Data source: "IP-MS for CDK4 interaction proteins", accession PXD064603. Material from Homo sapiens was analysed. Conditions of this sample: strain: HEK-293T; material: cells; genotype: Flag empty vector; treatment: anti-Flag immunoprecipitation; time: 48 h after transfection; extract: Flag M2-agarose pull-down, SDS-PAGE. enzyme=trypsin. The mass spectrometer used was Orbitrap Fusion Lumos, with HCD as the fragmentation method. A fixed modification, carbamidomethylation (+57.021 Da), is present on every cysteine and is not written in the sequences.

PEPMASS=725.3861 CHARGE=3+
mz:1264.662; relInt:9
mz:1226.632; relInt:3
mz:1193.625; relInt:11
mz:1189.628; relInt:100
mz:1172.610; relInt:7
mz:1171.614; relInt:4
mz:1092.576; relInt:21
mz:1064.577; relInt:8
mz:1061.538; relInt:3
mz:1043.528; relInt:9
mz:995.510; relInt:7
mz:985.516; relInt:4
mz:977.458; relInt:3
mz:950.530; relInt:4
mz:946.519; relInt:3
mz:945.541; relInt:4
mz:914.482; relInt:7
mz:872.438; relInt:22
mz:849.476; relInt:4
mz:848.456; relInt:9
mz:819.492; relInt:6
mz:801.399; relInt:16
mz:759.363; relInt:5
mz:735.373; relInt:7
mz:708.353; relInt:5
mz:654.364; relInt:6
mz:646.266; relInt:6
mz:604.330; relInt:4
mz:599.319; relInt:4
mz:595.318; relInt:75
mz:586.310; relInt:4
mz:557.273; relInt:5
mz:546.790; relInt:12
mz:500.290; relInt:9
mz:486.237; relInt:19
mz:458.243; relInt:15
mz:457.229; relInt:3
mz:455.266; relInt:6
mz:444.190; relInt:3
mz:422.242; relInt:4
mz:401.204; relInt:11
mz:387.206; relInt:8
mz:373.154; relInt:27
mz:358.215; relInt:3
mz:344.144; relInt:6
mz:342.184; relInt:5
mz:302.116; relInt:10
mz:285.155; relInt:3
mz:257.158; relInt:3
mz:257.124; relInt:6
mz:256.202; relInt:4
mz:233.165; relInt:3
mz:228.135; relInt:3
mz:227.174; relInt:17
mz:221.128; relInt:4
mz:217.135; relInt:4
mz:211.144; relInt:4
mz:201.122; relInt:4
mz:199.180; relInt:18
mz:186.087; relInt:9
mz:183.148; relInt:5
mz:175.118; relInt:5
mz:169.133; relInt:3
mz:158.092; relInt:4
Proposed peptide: ILMAAPGM(ox)AIPPFIMNTLEK (near certain)
Mods: oxidation on M8 | Intensity explained: 68% | Bond coverage: 11 of 19 | Observed mass: 2173.136 Da
Fragment ions:
| m/z | ion |
|---|---|
| 183.148 | internal IP-CO |
| 199.180 | a2 |
| 211.144 | internal IP |
| 227.174 | b2 |
| 302.116 | internal PGM(ox) |
| 342.184 | internal PPF |
| 358.215 | b3 |
| 373.154 | internal APGM(ox) |
| 387.206 | internal LMAA |
| 455.266 | internal IPPF |
| 486.237 | internal PGM(ox)AI |
| 500.290 | b5 |
| 546.790 | y9++ |
| 586.310 | internal PPFIM |
| 595.318 | y10++ |
| 604.330 | y5 |
| 654.364 | b7 |
| 735.373 | y6 |
| 801.399 | b8 |
| 848.456 | y7 |
| 872.438 | b9 |
| 985.516 | b10 |
| 1092.576 | y9 |
| 1171.614 | y10-H2O |
| 1172.610 | y10-NH3 |
| 1189.628 | y10 |